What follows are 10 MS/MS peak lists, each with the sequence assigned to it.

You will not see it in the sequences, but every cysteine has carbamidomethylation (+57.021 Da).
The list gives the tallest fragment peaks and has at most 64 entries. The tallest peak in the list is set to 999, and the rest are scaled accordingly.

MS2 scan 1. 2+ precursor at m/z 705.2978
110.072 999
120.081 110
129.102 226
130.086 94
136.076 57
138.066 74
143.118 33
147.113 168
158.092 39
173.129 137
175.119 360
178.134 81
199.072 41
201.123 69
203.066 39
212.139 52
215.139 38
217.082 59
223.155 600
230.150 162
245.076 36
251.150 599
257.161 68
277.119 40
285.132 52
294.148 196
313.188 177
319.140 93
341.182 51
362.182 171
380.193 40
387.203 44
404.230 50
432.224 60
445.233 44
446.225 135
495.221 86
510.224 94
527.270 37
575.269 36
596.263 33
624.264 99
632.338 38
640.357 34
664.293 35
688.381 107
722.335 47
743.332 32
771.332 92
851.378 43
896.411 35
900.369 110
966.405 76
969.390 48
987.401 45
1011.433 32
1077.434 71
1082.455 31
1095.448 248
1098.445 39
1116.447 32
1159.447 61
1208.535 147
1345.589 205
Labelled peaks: y1+ at 147.113, y2+ at 294.148, y4+ at 510.224, y9+ at 1159.447, b2+ at 251.150, b3+ at 380.193, b4+ at 495.221, b5+ at 624.264, b6+ at 771.332, b7+ at 900.369, b8+ at 987.401, b9+ at 1116.447, y1-H2O+ at 129.102, y1-NH3+ at 130.086, y2-CH4SO+ at 230.150, y2-NH3+ at 277.119, y4-CH4SO+ at 446.225, y5-CH4SO+ at 575.269, y6-CH4SO+ at 722.335, y7-CH4SO+ at 851.378, y8-CH4SO+ at 966.405, y9-CH4SO+ at 1095.448, y10-CH4SO+ at 1208.535, b3-H2O+ at 362.182, b8-H2O+ at 969.390, b9-H2O+ at 1098.445, a2+ at 223.155, a6+ at 743.332, ES-H2O internal at 199.072, ES internal at 217.082, ED internal at 245.076, imm. H at 110.072, imm. F at 120.081
Proposed sequence: HLEDEFESEM(ox)K
Reliability: 99%
Share of listed intensity explained: 69%
Bonds covered: 9 of 10
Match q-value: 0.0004

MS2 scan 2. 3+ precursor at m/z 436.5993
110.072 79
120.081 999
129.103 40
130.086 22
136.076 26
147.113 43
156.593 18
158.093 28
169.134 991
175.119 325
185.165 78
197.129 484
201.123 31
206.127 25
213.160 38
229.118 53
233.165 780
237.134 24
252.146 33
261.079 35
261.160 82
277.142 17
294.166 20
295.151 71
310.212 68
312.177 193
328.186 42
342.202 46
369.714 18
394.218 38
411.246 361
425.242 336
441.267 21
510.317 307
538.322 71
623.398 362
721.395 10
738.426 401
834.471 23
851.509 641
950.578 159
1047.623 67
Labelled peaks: y1+ at 175.119, y2+ at 312.177, y2++ at 156.593, y3+ at 411.246, y3++ at 206.127, y4+ at 510.317, y5+ at 623.398, y6+ at 738.426, y6++ at 369.714, y7+ at 851.509, y8+ at 950.578, y9+ at 1047.623, b2+ at 261.160, y1-NH3+ at 158.093, y2-H2O+ at 294.166, y2-NH3+ at 295.151, y3-NH3+ at 394.218, y6-NH3+ at 721.395, a2+ at 233.165, PV-CO internal at 169.134, VL-CO internal at 185.165, PV internal at 197.129, LD-CO internal at 201.123, VL internal at 213.160, LD internal at 229.118, VH internal at 237.134, IPV internal at 310.212, VLD internal at 328.186, LDI internal at 342.202, PVLD internal at 425.242, VLDI internal at 441.267, PVLDI internal at 538.322, imm. H at 110.072, imm. F at 120.081
Proposed sequence: FIPVLDIVVHR
Reliability: 99%
Share of listed intensity explained: 97%
Bonds covered: 9 of 10
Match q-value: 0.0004

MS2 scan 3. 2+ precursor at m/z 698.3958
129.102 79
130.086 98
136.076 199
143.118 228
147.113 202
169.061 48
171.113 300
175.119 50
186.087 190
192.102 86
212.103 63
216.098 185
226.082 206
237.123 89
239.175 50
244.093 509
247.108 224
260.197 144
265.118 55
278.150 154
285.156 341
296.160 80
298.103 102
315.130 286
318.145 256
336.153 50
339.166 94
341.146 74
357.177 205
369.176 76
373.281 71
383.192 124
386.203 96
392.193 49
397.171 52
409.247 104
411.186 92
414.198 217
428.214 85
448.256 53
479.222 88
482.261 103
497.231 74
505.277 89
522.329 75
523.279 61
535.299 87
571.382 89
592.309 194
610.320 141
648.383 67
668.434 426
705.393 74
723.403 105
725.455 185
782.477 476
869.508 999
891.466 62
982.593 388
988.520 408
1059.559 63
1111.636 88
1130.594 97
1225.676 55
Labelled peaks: y1+ at 147.113, y2+ at 260.197, y3+ at 373.281, y5+ at 571.382, y6+ at 668.434, y7+ at 725.455, y8+ at 782.477, y9+ at 869.508, y10+ at 982.593, y11+ at 1111.636, y12+ at 1225.676, b2+ at 171.113, b3+ at 285.156, b4+ at 414.198, y1-H2O+ at 129.102, y1-NH3+ at 130.086, b4-NH3+ at 397.171, a2+ at 143.118, a4+ at 386.203, AN internal at 186.087, GGP internal at 212.103, NE-CO internal at 216.098, NE-H2O internal at 226.082, NE internal at 244.093, PPT-H2O internal at 278.150, PPT internal at 296.160, ANE internal at 315.130, NEL-H2O internal at 339.166, NEL internal at 357.177, PPTI internal at 409.247, ANEL internal at 428.214, PPTII internal at 522.329
Proposed sequence: VANELSGGPPTIIK
Reliability: 99%
Share of listed intensity explained: 67%
Bonds covered: 11 of 13
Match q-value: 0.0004
Protein: Uncharacterized protein LOC118278980 (LOC118278980, A0A9R0ERQ8)

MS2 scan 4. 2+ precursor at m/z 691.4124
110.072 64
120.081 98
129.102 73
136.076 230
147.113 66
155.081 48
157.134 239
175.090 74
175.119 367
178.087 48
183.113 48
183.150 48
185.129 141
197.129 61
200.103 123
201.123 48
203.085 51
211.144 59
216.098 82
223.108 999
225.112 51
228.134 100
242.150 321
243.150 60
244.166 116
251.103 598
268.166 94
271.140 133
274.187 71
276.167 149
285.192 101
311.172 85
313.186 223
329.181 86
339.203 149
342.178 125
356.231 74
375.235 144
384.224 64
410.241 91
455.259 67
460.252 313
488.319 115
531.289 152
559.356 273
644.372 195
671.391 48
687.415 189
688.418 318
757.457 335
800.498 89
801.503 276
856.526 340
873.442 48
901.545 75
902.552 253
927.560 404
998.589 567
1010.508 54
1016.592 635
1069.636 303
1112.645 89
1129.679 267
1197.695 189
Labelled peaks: y1+ at 175.119, y4+ at 460.252, y5+ at 531.289, y6+ at 644.372, y7+ at 757.457, y8+ at 856.526, y9+ at 927.560, y11+ at 1069.636, y13+ at 1197.695, b2+ at 185.129, b3+ at 242.150, b4+ at 313.186, b5+ at 384.224, b6+ at 455.259, a2+ at 157.134, a4+ at 285.192, a5+ at 356.231, GAA internal at 200.103, AGV internal at 228.134, GAAA internal at 271.140
Proposed sequence: ALGAAAAVLLAGVER
Reliability: 99%
Share of listed intensity explained: 37%
Bonds covered: 11 of 14
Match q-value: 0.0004

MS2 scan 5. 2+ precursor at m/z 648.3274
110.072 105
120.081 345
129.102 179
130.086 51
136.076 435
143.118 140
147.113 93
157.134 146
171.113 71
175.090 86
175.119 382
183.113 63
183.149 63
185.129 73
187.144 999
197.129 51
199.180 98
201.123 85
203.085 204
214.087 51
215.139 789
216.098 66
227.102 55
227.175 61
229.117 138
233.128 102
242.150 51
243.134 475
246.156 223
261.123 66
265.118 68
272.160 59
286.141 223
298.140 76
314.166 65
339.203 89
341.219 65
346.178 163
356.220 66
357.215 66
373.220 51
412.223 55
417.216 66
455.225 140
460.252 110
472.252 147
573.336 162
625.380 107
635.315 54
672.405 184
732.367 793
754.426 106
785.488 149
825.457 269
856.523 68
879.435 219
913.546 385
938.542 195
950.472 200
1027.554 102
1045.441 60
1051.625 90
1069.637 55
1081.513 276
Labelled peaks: y1+ at 175.119, y2+ at 246.156, y4+ at 472.252, y5+ at 635.315, y6+ at 732.367, y7+ at 879.435, y8+ at 950.472, y9+ at 1081.513, b2+ at 215.139, b3+ at 346.178, b4+ at 417.216, y4-NH3+ at 455.225, b2-H2O+ at 197.129, a2+ at 187.144, MA-CO internal at 175.090, MA internal at 203.085, PE internal at 227.102, PY-CO internal at 233.128, PY internal at 261.123, PEA internal at 298.140, imm. F at 120.081, imm. Y at 136.076
Proposed sequence: TIMAFPYPEAR
Reliability: 99%
Share of listed intensity explained: 55%
Bonds covered: 8 of 10
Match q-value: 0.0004

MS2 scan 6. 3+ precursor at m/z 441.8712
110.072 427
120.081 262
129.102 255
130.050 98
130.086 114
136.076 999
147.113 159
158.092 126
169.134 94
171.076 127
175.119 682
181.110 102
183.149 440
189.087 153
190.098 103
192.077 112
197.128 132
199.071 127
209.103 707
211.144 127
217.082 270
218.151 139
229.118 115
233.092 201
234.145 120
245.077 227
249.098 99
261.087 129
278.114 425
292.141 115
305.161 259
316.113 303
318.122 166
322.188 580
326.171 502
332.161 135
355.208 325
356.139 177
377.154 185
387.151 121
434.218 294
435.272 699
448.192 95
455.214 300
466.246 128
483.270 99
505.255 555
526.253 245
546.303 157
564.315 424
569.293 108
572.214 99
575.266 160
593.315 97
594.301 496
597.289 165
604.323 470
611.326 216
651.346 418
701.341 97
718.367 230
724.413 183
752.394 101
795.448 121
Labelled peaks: y1+ at 175.119, y2+ at 322.188, y3+ at 435.272, y4+ at 564.315, y5+ at 651.346, y6+ at 752.394, b2+ at 209.103, b3+ at 356.139, b5+ at 572.214, y1-NH3+ at 158.092, y2-NH3+ at 305.161, y4-H2O+ at 546.303, b3-CH4SO+ at 292.141, a2+ at 181.110, imm. H at 110.072, imm. F at 120.081
Proposed sequence: AHM(ox)SETSEIFR
Reliability: 99%
Share of listed intensity explained: 34%
Bonds covered: 8 of 10
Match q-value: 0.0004

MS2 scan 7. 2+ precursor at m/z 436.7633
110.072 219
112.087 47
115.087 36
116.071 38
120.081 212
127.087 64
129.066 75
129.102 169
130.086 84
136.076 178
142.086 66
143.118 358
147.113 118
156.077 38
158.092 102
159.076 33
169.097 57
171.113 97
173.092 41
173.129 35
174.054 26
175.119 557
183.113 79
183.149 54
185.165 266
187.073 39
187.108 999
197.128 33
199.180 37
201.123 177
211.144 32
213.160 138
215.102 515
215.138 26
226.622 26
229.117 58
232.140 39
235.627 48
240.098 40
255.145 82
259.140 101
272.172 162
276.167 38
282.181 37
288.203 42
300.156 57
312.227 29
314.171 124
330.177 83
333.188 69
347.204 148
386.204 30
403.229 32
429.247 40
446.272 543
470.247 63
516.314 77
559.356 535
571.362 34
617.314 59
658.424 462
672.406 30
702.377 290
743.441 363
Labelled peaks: y1+ at 175.119, y2+ at 276.167, y3+ at 347.204, y4+ at 446.272, y5+ at 559.356, y6+ at 658.424, b2+ at 215.102, b3+ at 314.171, y1-NH3+ at 158.092, y2-NH3+ at 259.140, y3-NH3+ at 330.177, y4-NH3+ at 429.247, a2+ at 187.108, VA-CO internal at 143.118, VA internal at 171.113, AT internal at 173.092, VI-CO internal at 185.165, VI internal at 213.160, VVI internal at 312.227, imm. R-NH3 at 112.087
Proposed sequence: DVVIVATR
Reliability: 99%
Share of listed intensity explained: 59%
Bonds covered: 6 of 7
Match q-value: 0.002

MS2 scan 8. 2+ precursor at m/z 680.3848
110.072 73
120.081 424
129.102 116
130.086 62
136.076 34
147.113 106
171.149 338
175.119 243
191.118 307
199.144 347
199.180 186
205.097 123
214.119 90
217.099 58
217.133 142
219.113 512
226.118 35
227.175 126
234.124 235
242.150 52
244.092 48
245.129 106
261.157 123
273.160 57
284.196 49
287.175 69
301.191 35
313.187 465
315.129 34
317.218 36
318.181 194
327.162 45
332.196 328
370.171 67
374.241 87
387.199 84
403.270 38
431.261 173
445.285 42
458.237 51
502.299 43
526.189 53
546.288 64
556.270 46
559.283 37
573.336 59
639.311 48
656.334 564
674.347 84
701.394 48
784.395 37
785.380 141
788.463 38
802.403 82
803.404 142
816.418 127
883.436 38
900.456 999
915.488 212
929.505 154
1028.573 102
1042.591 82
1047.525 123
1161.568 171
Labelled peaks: y1+ at 147.113, y3+ at 317.218, y4+ at 431.261, y5+ at 546.288, y6+ at 674.347, y7+ at 802.403, y8+ at 915.488, y9+ at 1028.573, b2+ at 219.113, b3+ at 332.196, b4+ at 445.285, b8+ at 929.505, y1-H2O+ at 129.102, y1-NH3+ at 130.086, y6-H2O+ at 656.334, y7-H2O+ at 784.395, y7-NH3+ at 785.380, a2+ at 191.118, FLL internal at 374.241, imm. F at 120.081
Proposed sequence: AFLLLQQDNGLK
Reliability: 99%
Share of listed intensity explained: 39%
Bonds covered: 9 of 11
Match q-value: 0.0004
Protein: Transportin-3 (LOC118264968, A0A9R0EH09)

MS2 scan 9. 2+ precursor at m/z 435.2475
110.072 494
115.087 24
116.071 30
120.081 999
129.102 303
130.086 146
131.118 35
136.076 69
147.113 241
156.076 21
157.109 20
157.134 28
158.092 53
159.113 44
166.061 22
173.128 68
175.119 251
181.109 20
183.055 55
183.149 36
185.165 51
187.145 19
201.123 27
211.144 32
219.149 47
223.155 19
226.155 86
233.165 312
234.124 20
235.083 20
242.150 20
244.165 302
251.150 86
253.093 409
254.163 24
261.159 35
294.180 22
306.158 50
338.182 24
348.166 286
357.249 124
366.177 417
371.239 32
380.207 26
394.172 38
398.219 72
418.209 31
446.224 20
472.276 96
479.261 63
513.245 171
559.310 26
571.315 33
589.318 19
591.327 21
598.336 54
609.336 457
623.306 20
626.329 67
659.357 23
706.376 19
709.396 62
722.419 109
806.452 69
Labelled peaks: y1+ at 147.113, y2+ at 244.165, y3+ at 357.249, y4+ at 472.276, y5+ at 609.336, y6+ at 722.419, b2+ at 261.159, b3+ at 398.219, b4+ at 513.245, b5+ at 626.329, y1-H2O+ at 129.102, y1-NH3+ at 130.086, y2-H2O+ at 226.155, y5-H2O+ at 591.327, b3-H2O+ at 380.207, a2+ at 233.165, a5+ at 598.336, LP-CO internal at 183.149, LP internal at 211.144, LH-CO internal at 223.155, LH internal at 251.150, HD internal at 253.093, LHD internal at 366.177, LHDL internal at 479.261, imm. H at 110.072, imm. F at 120.081
Proposed sequence: FLHDLPK
Reliability: 99%
Share of listed intensity explained: 75%
Bonds covered: 6 of 6
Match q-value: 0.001

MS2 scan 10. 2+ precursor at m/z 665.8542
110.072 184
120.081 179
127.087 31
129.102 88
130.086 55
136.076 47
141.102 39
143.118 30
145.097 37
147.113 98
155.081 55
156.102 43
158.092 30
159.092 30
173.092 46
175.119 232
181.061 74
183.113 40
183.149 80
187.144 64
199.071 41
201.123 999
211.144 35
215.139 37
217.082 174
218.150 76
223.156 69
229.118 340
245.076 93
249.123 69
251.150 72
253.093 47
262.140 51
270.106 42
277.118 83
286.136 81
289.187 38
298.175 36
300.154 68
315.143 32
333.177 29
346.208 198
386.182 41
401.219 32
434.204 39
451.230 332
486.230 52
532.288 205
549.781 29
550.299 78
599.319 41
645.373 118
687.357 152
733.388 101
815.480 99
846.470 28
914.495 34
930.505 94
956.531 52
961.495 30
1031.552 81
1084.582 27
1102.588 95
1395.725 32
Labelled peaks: y1+ at 147.113, y2+ at 218.150, y3+ at 289.187, y4+ at 346.208, y5+ at 532.288, y6+ at 645.373, y8+ at 815.480, y9+ at 930.505, y10+ at 1031.552, y11+ at 1102.588, b2+ at 229.118, b3+ at 300.154, y1-H2O+ at 129.102, y1-NH3+ at 130.086, y11-H2O+ at 1084.582, a2+ at 201.123, AT-CO internal at 145.097, AT-H2O internal at 155.081, AT internal at 173.092, TD-H2O internal at 199.071, TD internal at 217.082, WGA internal at 315.143, WGAA internal at 386.182, imm. W at 159.092
Proposed sequence: DIATDGLLWGAAK
Reliability: 99%
Share of listed intensity explained: 52%
Bonds covered: 10 of 12
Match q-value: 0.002
Protein: Probable elongation factor 1-delta isoform X1 (LOC118279562, A0A2H1WYK3)

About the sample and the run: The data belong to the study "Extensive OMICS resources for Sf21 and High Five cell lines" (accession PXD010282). Species in the dataset: Spodoptera frugiperda and Trichoplusia ni. Digest: trypsin. The software merged each recognised isotope cluster into one peak at charge 1.